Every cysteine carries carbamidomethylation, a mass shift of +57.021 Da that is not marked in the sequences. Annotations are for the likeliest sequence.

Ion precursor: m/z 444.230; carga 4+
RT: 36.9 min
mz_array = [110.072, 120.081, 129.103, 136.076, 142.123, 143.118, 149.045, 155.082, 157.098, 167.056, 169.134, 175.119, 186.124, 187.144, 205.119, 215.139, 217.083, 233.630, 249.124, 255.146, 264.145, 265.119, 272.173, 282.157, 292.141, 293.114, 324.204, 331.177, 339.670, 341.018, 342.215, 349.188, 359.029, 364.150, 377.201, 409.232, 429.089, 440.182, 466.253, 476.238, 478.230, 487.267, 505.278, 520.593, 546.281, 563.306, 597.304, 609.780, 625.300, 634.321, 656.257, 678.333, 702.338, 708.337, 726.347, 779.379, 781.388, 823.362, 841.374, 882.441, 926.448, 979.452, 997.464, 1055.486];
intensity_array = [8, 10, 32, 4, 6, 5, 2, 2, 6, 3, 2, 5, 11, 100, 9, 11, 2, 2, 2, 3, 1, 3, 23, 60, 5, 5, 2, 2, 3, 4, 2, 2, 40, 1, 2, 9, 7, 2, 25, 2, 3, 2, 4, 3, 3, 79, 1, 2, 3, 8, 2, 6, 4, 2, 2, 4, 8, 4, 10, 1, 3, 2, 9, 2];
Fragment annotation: 110.07 = immonium H, 120.08 = immonium F, 129.10 = internal GV-CO, 136.08 = immonium Y, 155.08 = internal PG, 157.10 = internal GV, 175.12 = y1, 186.12 = internal GK, 187.14 = a2, 205.12 = y3^2+, 215.14 = b2, 217.08 = internal TD, 233.63 = y4^2+, 249.12 = internal FT, 255.15 = y2-NH3, 265.12 = internal YE-CO, 272.17 = y2, 282.16 = y5^2+, 292.14 = internal PGH, 293.11 = internal YE, 339.67 = y6^2+, 342.22 = internal GVGK, 349.19 = internal GKY, 364.15 = internal FTD, 409.23 = y3, 440.18 = internal YEF, 466.25 = y4, 478.23 = internal GKYE, 520.59 = y14^3+, 546.28 = y5-NH3, 563.31 = y5, 609.78 = y10^2+, 678.33 = y6, 702.34 = y12^2+, 779.38 = y7, 926.45 = y8, 1055.49 = y9
Leading candidate: TIGVGKYEFTDPGHPR (high, 99%)
Molecular formula: C80H120N22O24
Calculated mass: 1772.8846 Da
Matched intensity: 77%
Bond coverage: 12 of 15
Taxon: Homo sapiens
Measured neutral mass: 1772.891 Da
Order not fixed by the main ion series: T1-I2, G3-V4, G5-K6

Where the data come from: This sample is of Homo sapiens origin. The enzyme used for digestion was trypsin. Which fragmentation method? HCD.